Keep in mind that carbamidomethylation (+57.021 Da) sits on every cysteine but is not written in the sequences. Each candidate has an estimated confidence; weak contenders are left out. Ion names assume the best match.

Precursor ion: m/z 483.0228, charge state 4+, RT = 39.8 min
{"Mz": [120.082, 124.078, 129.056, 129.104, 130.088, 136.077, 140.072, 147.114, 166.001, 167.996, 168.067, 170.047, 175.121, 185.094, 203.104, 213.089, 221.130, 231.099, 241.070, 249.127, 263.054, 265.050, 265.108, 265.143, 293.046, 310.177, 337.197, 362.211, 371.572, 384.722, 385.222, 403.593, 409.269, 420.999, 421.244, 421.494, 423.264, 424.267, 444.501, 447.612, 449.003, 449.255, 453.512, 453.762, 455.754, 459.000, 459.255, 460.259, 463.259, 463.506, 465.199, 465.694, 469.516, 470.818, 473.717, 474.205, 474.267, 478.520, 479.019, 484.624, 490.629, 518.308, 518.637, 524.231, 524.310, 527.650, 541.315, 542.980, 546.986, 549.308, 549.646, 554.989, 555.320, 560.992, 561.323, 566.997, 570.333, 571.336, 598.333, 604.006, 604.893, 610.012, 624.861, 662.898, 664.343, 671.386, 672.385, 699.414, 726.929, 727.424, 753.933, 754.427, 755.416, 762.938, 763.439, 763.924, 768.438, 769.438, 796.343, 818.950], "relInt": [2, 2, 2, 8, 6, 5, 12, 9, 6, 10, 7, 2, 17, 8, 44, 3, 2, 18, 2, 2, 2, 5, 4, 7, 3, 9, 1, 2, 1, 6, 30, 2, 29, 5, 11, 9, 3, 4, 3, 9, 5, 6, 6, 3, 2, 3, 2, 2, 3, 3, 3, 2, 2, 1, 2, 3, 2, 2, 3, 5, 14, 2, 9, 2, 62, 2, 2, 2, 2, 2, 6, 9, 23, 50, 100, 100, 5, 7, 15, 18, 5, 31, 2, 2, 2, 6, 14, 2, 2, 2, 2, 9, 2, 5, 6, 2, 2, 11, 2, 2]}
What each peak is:
567.00 y14+++
524.31 y13+++
203.10 a2
610.01 y15+++
409.27 y10+++
231.10 b2
175.12 y1
490.63 y12+++
447.61 y11+++
604.89 y10-NH3++
213.09 b2-H2O
478.52 prec-H2O++++
460.26 y4
727.42 y12-NH3++ M+1
726.93 y12-NH3++
371.57 y9+++
Best candidate: TEQTEDLKRVLRAVDR - secure
Modifications: none | Monoisotopic mass: 1928.0439 Da | Precursor error: +9.4 ppm | Matched intensity: 38% | Backbone bonds with an ion: 9 of 15 | Residues the ladder does not order: K8-R12, A13-D15

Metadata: Sample origin: Homo sapiens. Digestion of the proteins employed trypsin. Peptides were fragmented with HCD.